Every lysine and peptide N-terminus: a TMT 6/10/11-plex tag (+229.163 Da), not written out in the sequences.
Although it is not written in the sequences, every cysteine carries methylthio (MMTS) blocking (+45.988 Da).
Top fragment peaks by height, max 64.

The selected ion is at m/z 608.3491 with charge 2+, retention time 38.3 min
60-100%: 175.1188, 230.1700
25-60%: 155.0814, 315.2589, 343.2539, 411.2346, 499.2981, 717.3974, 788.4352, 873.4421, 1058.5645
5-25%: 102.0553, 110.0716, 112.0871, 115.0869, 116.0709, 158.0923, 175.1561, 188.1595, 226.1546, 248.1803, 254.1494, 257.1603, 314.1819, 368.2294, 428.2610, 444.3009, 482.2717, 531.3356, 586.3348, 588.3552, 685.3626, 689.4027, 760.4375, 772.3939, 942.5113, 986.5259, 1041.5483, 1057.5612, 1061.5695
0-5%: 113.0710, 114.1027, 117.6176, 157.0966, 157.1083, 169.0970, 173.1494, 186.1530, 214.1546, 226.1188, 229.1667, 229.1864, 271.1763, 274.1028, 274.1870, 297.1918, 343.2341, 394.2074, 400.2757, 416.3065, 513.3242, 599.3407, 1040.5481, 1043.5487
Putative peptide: LTSGEAPGVR, 0.99
Modified residues: only the fixed ones
Calculated mass: 1214.6822 Da
Error: +1.2 ppm
Bonds covered: 8 of 9
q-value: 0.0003
Species: Oryctolagus cuniculus
Ions assigned:
102.0553,imm. E
112.0871,imm. R-17
155.0814,int PG
157.0966,int GV
157.1083,y1-18
158.0923,y1-17
169.0970,int AP
175.1188,y1
226.1188,int APG
230.1700,whole tag
254.1494,int PGV
257.1603,y2-17
274.1028,int SGE
274.1870,y2
314.1819,y3-17
315.2589,a1
343.2539,b1
411.2346,y4-17
416.3065,a2
428.2610,y4
444.3009,b2
482.2717,y5-17
499.2981,y5
513.3242,b3-18
531.3356,b3
588.3552,b4
599.3407,precursor-18^2
685.3626,y7
689.4027,a5
717.3974,b5
760.4375,a6
772.3939,y8
788.4352,b6
873.4421,y9
942.5113,b8

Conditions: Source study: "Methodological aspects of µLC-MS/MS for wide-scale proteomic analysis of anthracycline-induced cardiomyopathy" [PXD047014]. Biological source: Oryctolagus cuniculus. Digestion of the proteins employed trypsin. Recorded with HCD fragmentation (instrument: Q Exactive).